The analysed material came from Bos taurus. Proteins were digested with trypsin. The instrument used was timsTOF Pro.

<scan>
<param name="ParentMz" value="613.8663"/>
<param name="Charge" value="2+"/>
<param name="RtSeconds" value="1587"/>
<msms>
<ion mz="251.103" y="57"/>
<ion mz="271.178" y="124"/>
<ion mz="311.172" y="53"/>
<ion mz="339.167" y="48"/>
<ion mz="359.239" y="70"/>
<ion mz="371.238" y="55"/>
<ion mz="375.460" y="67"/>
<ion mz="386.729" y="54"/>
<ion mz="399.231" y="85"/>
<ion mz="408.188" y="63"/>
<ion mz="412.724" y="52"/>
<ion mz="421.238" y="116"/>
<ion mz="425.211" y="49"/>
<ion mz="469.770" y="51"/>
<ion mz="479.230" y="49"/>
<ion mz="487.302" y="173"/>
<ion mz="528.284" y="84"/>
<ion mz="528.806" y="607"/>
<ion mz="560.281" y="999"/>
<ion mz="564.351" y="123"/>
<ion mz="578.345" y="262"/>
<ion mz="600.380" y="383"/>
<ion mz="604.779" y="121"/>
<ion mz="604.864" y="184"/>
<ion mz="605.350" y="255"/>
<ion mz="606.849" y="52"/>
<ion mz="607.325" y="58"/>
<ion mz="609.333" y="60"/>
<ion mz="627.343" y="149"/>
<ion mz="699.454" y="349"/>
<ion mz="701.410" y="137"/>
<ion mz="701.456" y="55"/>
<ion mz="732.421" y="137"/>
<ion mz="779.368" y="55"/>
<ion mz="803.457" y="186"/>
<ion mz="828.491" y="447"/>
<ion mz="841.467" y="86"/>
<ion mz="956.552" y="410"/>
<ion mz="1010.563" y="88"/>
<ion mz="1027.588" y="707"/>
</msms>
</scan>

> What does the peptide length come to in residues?
The peptide is 11 residues long.

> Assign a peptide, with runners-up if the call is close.
AKAQEVLQAIR
Chance of being right: 99%

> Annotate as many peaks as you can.
* 359.239 = y3
* 487.302 = y4
* 600.380 = y5
* 699.454 = y6
* 828.491 = y7
* 956.552 = y8
* 1027.588 = y9
* 578.345 = y10++
* 271.178 = b3
* 399.231 = b4
* 528.284 = b5
* 627.343 = b6
* 469.770 = y8-H2O++
* 1010.563 = y9-NH3
* 609.333 = b6-H2O
* 371.238 = a4
* 604.864 = precursor-H2O++
* 605.350 = precursor-NH3++

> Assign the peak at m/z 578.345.
m/z 578.345, ion y10++, the last 10 residues (KAQEVLQAIR), charge 2+.

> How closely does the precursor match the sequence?
That is an error of +3.1 ppm, since the calculated m/z is 613.8644.

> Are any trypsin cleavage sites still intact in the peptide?
Missed sites: 1, after K2.

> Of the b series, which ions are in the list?
b3, b4, b5 and b6.